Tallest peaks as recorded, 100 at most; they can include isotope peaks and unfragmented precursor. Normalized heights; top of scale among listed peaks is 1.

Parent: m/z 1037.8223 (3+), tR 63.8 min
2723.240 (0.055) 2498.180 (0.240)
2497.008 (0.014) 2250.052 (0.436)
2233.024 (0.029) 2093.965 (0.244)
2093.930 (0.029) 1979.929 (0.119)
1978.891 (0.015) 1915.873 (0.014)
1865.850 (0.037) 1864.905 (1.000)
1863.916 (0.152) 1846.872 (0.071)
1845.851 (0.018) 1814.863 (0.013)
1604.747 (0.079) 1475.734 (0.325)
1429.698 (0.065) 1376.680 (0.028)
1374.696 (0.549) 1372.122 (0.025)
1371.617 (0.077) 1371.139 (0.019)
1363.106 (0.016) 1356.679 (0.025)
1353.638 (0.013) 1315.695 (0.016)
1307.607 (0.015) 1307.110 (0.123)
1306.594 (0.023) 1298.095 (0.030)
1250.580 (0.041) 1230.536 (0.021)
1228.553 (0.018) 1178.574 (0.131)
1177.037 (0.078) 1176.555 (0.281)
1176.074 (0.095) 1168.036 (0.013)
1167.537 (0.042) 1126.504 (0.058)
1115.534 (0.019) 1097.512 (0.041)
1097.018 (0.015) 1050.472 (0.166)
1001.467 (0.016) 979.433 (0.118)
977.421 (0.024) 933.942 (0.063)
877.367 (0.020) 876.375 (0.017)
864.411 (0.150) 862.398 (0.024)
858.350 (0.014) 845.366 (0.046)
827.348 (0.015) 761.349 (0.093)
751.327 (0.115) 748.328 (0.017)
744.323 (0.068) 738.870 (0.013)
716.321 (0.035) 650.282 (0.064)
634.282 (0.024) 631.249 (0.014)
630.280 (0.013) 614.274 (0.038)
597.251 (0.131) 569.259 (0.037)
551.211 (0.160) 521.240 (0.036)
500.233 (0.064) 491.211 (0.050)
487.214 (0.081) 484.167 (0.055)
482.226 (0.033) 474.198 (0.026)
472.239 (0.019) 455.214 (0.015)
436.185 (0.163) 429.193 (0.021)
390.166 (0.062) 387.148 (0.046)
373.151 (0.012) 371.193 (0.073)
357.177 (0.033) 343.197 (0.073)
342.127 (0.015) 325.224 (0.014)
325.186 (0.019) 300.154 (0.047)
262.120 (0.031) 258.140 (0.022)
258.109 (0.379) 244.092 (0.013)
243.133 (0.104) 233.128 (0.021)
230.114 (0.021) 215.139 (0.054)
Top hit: AGEIENFTGVNDPYETPVKADLTVDC(+57.02)EK
Conf.: 0.99
Molecular formula: C134H207N33O50S
Explained intensity: 76%
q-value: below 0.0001
Taxon: Sordaria macrospora
Residues whose order the peaks leave open: A1-E3, P13-E15, P17-V18, C26-K28
Peaks accounted for: y(16) at 1864.91; y(12) at 1374.70; y(20) at 2250.05; b(3) at 258.11; y(13) at 1475.73; y(18) at 2093.97; y(22) at 2498.18; y(9) at 1050.47; y(3) at 436.19; y(4) at 551.21; y(7) at 864.41; b(6)-NH3 at 597.25; y(10) at 1178.57; y(17) at 1979.93; y(8) at 979.43; y(6) at 751.33; internal EI at 243.13; y(21) 2+ at 1176.07; b(7) at 761.35; a(4) at 343.20; b(4) at 371.19; y(16)-H2O at 1846.87; b(7)-NH3 at 744.32; y(5) at 650.28; b(5) at 500.23; internal PYE at 390.17; y(24)-H2O at 2723.24; internal LT at 215.14; internal PYET at 491.21; internal GEI at 300.15; b(8)-NH3 at 845.37; y(21)-NH3 2+ at 1167.54; b(6) at 614.27; b(5)-H2O at 482.23; internal IEN at 357.18; internal NF at 262.12; y(23)-NH3 2+ at 1298.10; y(20)-NH3 at 2233.02; y(12)-H2O at 1356.68; b(8) at 862.40; y(23) 2+ at 1306.59; y(2)-H2O at 258.14; b(12)-NH3 at 1230.54; a(3) at 230.11; a(5) at 472.24; y(24) 2+ at 1371.14; b(21)-H2O 2+ at 1115.53; b(10)-NH3 at 1001.47; y(19) 2+ at 1097.02; b(18)-H2O at 1915.87; internal PVK at 325.22; y(21)-NH3 2+ isotope at 1168.04; internal EN at 244.09

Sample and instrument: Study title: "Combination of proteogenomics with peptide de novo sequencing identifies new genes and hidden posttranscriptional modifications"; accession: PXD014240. This sample is of Sordaria macrospora origin. Experimental condition: strain: R19027 (wild type); genotype: wild type; genome: PRJNA391581; material: mycelium; time: 7 days; medium: BMM liquid medium; method: trypsin digestion, pH 8. Protease: trypsin.